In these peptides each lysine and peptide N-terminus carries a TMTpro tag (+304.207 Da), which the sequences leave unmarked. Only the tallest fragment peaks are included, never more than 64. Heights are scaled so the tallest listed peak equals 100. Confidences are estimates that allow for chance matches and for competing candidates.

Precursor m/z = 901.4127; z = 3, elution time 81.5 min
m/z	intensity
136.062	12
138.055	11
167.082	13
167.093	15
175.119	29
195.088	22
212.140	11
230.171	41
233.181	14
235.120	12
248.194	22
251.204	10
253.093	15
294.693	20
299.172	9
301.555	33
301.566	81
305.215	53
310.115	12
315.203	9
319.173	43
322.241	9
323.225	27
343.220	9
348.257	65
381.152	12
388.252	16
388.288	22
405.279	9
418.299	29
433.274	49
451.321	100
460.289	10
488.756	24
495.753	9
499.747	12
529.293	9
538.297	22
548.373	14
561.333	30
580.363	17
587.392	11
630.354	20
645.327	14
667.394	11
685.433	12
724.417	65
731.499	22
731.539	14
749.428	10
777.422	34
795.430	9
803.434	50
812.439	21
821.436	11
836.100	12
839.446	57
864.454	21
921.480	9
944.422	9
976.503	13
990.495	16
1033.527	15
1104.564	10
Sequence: QQS(ph)FSGS(ph)LEGLAGHDGSEK
Posterior probability: 0.60
Close rivals: QQSFS(ph)GS(ph)LEGLAGHDGSEK [0.30]
The doubt is over which residue is modified.
Fragment ions (best match):
- 299.172: internal-GLAG
- 305.215: cleaved tag
- 310.115: internal-GHD
- 381.152: internal-AGHD
- 405.279: a1
- 433.274: b1
- 451.321: y1
- 488.756: y6^2
- 561.333: b2
- 580.363: y2
- 630.354: b3-H3PO4
- 667.394: y3
- 724.417: y4
- 777.422: b4-H3PO4
- 821.436: y5-H2O
- 839.446: y5
- 864.454: b5-H3PO4
- 921.480: b6-H3PO4
- 944.422: b5-H2O
- 976.503: y6
- 1033.527: y7
- 1104.564: y8

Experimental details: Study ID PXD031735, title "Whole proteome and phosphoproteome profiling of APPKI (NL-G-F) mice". Sample species: Mus musculus. Sample details: material: brain. Enzyme: trypsin. Instrument = Q Exactive HF; fragmentation = HCD.